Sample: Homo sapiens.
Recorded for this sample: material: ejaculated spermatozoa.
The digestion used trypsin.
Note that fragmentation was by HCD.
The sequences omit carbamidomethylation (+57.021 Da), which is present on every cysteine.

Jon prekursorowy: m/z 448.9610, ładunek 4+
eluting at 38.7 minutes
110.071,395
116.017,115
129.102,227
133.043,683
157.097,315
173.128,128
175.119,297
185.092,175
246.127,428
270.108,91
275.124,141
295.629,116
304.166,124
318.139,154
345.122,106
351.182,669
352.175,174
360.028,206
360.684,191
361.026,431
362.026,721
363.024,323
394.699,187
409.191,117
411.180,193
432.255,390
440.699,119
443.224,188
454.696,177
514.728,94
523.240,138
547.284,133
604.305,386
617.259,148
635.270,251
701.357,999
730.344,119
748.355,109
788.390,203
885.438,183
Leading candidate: CLHHSICPSPGN[Deamidated]KER [confident]
Elemental formula: C73H117N25O24S2 | Backbone bonds with an ion: 10 of 14 | Taxon: Homo sapiens
What each peak is: 110.071 -> H immonium, 133.043 -> a1, 157.097 -> internal PS-28, 175.119 -> y1, 185.092 -> internal PS, 246.127 -> a2, 270.108 -> internal PGN[Deamidated], 275.124 -> internal HH, 318.139 -> b5(2+), 345.122 -> internal CPS, 351.182 -> y6(2+), 394.699 -> y7(2+), 411.180 -> b3, 432.255 -> y3, 443.224 -> y8(2+), 454.696 -> b7(2+), 514.728 -> y9-17(2+), 523.240 -> y9(2+), 547.284 -> y4, 604.305 -> y5, 617.259 -> b5-18, 635.270 -> b5, 701.357 -> y6, 730.344 -> b6-18, 748.355 -> b6, 788.390 -> y7, 885.438 -> y8